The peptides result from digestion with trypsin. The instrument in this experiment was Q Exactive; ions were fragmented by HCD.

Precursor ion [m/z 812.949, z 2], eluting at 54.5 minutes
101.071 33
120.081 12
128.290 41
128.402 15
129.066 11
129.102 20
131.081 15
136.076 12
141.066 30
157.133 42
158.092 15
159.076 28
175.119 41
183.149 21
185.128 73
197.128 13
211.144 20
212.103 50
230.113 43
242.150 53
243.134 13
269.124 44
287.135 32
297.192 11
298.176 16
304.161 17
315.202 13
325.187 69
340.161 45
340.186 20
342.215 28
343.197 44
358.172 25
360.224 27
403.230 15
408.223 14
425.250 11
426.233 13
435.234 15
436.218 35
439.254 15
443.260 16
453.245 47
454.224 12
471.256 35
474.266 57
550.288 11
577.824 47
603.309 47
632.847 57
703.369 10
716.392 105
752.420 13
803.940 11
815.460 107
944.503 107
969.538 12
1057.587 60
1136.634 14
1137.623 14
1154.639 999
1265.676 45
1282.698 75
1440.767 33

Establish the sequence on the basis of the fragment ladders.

Precursor record: m/z 812.949 | charge 2+ | neutral mass 1623.883 Da.

The y series is read from the C-terminus and starts from water plus a proton (19.018):
y1 175.119: +156.101 = R
y2 304.161: +129.042 = a mass that would fit E
y3 403.230: +99.069 = V
y4 474.266: +71.036 = A
y5 603.309: +129.043 = E
y6 716.392: +113.083 = L/I
y7 815.460: +99.068 = V
y8 944.503: +129.043 = E
y9 1057.587: +113.084 = L/I
y10 1154.639: +97.052 = P
y11 1282.698: +128.059 = Q
y13 1440.767: +158.069 = possibly A + S, or G + T
From the end of the y ladder to the whole peptide (MH+): 184.12 = possibly A + L/I

b series, N-terminal residue first, counted from a proton (1.007):
b2 185.128: +184.121 = possibly A + L/I
b3 242.150: +57.022 = G
b4 343.197: +101.047 = T
b5 471.256: +128.059 = Q

These singly charged ions give only part of the sequence: <184.121>GTQPLEVLEAV<129.042>R. Leu and Ile weigh the same, so both are written L.

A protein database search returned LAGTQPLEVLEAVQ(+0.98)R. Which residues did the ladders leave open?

184.121 Da is LA, whose residues add up to 184.121.
129.042 Da is Q(+0.98), whose residues add up to 129.043.
The peptide's calculated mass is 1623.883 Da.

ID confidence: 99%
Identified fragments:
ion	m/z
imm(Q)	101.07
AG internal	129.07
GT-CO internal	131.08
GT-H2O internal	141.07
a2	157.13
y1-NH3	158.09
GT internal	159.08
y1	175.12
PL-CO internal	183.15
b2	185.13
PL internal	211.14
TQ-H2O internal	212.10
TQ internal	230.11
b3	242.15
LE internal	243.13
y2-NH3	287.14
y2	304.16
a4	315.20
b4-H2O	325.19
PLE internal	340.19
b4	343.20
AGTQ internal	358.17
y3	403.23
PLEV internal	439.25
a5	443.26
b5-H2O	453.25
b5	471.26
y4	474.27
y10++	577.82
y5	603.31
y11-H2O++	632.85
y6	716.39
p-H2O++	803.94
y7	815.46
y8	944.50
y9	1057.59
y10-H2O	1136.63
y10-NH3	1137.62
y10	1154.64
y11-NH3	1265.68
y11	1282.70
y13	1440.77